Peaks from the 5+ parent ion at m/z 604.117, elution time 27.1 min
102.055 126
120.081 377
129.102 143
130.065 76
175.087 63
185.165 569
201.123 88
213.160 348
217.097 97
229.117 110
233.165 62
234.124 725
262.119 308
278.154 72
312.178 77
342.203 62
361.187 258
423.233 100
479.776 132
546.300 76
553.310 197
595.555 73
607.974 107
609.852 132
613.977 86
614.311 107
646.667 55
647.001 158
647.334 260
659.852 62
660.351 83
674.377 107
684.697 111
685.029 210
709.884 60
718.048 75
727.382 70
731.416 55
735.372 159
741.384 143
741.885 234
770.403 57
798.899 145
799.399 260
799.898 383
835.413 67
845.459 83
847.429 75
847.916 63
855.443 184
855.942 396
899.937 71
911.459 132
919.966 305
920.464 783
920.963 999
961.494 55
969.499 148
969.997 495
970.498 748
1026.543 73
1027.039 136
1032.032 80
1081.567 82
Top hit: KGQVTPVHVYTSGDEAELFLNGKSQGVR (0.90)
Modifications: none; Formula: C132H210N38O43; Matched intensity: 17%; Cleavages seen: 9 of 27; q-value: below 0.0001; Species: Akkermansia muciniphila; Neutral mass: 3015.549 Da
Peak annotations:
ion	m/z
E immonium	102.06
F immonium	120.08
y8(2+)	423.23
y9(2+)	479.78
y5	546.30
y10(2+)	553.31
y11(2+)	609.85
y12(2+)	674.38
y13(2+)	709.88
y7	731.42
b14(2+)	735.37
b15(2+)	799.90
b16(2+)	835.41
y8	845.46
b17(2+)	899.94

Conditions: Organism of origin: Akkermansia muciniphila ATCC BAA-835. Experimental condition: strain: MucT (ATCC BAA-835); material: cells; medium: basal medium; treatment: vehicle control; time: 21 h. The proteins underwent trypsin digestion. Measured on Orbitrap Exploris 480 (HCD).